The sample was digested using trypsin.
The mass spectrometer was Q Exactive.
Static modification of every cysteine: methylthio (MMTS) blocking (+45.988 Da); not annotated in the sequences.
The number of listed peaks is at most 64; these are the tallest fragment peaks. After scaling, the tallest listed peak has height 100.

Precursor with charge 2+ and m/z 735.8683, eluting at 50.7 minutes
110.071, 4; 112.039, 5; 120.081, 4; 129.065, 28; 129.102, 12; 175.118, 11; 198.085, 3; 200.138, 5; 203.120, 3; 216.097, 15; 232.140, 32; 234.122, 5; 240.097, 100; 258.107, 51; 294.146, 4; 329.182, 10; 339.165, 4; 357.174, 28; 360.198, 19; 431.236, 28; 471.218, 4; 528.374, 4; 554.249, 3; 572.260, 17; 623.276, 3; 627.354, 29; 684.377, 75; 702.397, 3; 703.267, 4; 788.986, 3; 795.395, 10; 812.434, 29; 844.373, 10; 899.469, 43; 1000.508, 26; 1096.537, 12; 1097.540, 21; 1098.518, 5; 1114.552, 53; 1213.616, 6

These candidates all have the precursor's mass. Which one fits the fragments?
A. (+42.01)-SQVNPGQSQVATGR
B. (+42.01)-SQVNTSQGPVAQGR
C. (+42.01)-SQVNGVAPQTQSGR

(B)

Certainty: 99%
Assigned peaks:
- 175.118: y1
- 198.085: int NT-18
- 216.097: int NT
- 232.140: y2
- 240.097: b2-18
- 258.107: b2
- 329.182: a3
- 339.165: b3-18
- 357.174: b3
- 360.198: y3
- 431.236: y4
- 471.218: b4
- 554.249: b5-18
- 572.260: b5
- 627.354: y6
- 684.377: y7
- 812.434: y8
- 844.373: b8
- 899.469: y9
- 1000.508: y10
- 1096.537: y11-18
- 1097.540: y11-17
- 1114.552: y11
- 1213.616: y12